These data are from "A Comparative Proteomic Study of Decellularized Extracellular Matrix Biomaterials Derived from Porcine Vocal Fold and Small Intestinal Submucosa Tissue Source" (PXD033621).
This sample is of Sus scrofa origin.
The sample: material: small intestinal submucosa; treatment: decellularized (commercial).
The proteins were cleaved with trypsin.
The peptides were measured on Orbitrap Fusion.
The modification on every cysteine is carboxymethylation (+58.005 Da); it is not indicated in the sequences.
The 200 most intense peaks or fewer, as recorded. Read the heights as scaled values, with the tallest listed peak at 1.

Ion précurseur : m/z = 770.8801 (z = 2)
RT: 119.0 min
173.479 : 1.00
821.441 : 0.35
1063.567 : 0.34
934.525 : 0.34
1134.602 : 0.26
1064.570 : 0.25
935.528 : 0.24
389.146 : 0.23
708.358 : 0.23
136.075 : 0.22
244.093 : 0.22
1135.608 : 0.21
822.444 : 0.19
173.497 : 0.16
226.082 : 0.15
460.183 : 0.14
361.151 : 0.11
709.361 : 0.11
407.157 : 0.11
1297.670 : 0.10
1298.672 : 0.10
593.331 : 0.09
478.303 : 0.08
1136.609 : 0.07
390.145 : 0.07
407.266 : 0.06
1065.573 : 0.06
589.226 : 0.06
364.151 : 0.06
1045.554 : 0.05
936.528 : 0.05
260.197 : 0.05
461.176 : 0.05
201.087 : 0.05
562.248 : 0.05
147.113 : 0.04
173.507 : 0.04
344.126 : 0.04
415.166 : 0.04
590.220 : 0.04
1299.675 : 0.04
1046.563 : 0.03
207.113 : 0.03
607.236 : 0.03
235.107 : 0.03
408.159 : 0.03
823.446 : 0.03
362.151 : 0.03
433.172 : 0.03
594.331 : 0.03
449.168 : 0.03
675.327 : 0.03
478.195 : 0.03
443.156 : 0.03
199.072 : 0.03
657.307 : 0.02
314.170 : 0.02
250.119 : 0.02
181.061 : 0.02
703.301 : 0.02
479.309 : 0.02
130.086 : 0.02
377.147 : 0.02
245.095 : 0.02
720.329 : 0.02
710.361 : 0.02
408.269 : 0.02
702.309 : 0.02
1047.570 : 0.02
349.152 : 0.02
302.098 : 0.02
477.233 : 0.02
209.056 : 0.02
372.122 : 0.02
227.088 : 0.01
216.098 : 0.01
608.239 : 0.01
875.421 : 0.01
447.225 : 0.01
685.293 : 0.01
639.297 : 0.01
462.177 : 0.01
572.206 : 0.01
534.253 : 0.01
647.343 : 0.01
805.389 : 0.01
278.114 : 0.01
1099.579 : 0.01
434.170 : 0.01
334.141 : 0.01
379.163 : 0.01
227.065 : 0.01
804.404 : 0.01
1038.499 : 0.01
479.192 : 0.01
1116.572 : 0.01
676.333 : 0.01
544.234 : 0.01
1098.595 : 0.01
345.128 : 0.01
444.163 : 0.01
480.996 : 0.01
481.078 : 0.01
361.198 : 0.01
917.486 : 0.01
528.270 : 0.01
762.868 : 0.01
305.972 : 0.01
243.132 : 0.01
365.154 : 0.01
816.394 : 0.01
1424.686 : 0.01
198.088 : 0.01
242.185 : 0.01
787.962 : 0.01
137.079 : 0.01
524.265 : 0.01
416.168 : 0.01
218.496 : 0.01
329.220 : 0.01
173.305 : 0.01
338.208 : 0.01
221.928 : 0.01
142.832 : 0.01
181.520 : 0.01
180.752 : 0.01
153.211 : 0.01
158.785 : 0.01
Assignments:
* 147.113 = y1
* 260.197 = y2
* 407.266 = y3
* 478.303 = y4
* 593.331 = y5
* 708.358 = y6
* 821.441 = y7
* 934.525 = y8
* 1063.567 = y9
* 1134.602 = y10
* 1297.670 = y11
* 244.093 = b2
* 407.157 = b3
* 478.195 = b4
* 607.236 = b5
* 130.086 = y1-NH3
* 242.185 = y2-H2O
* 1045.554 = y9-H2O
* 226.082 = b2-H2O
* 227.065 = b2-NH3
* 389.146 = b3-H2O
* 460.183 = b4-H2O
* 589.226 = b5-H2O
* 702.309 = b6-H2O
* 703.301 = b6-NH3
* 216.098 = a2
* 379.163 = a3
* 201.087 = internal AE
* 207.113 = internal YA-CO
* 235.107 = internal YA
* 243.132 = internal EL
* 250.119 = internal NY-CO
* 278.114 = internal NY
* 302.098 = internal DDA
* 314.170 = internal AEL
* 334.141 = internal DAF
* 349.152 = internal NYA
* 364.151 = internal YAE
* 447.225 = internal DAFL
* 449.168 = internal DDAF
* 477.233 = internal YAEL
* 136.075 = immonium Y
* 137.079 = immonium Y M+1
* 227.088 = b2-H2O M+1
* 245.095 = b2 M+1
* 365.154 = internal YAE M+1
* 390.145 = b3-H2O M+1
* 408.159 = b3 M+1
* 408.269 = y3 M+1
* 479.309 = y4 M+1
* 594.331 = y5 M+1
* 608.239 = b5 M+1
* 709.361 = y6 M+1
* 710.361 = y6 M+2
* 822.444 = y7 M+1
* 823.446 = y7 M+2
* 935.528 = y8 M+1
* 936.528 = y8 M+2
* 1046.563 = y9-H2O M+1
* 1047.570 = y9-H2O M+2
* 1064.570 = y9 M+1
* 1065.573 = y9 M+2
* 1135.608 = y10 M+1
* 1136.609 = y10 M+2
* 1298.672 = y11 M+1
* 1299.675 = y11 M+2
Likeliest peptide: ENYAELLDDAFLK - 0.99
Modified residues: none
Calculated monoisotopic mass: 1539.7457 Da